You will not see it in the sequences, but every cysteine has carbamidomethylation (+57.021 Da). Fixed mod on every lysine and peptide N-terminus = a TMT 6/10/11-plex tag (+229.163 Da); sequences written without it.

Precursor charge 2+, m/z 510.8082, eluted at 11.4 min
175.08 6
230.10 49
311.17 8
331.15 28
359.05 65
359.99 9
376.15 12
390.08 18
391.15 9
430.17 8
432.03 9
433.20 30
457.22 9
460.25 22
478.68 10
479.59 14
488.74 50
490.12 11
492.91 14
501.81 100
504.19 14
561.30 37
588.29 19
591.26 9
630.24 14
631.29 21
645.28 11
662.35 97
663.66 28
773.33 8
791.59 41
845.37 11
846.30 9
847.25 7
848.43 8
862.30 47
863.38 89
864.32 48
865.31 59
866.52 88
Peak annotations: [(175.08, "y1"), (359.05, "y3"), (460.25, "y4"), (490.12, "b2"), (561.30, "b3"), (662.35, "b4"), (501.81, "p-H2O++"), (359.99, "y3 13C")]
Top hit: M[Oxidation]LATLAR
Confidence: 85%
Next best: another sequence or form (prob. 15%)
Precursor mass error: +1.8 ppm | Share of listed intensity explained: 30% | Cleavages seen: 4 of 6 | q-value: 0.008 | Measured neutral mass: 1019.602 Da | Order not fixed by the main ion series: M1-L2, L5-A6

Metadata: Species listed for the study: Homo sapiens and Mus musculus. Sample conditions: material: hippocampus; tmt channels: Ubqln2 knockout and wild type littermates mixed; method: TMT10-plex SPS-MS3, Orbitrap Fusion; fraction: 11. Proteolysis: trypsin. Acquired with CID fragmentation. Fragments were measured at unit resolution, so match them within 0.5 m/z.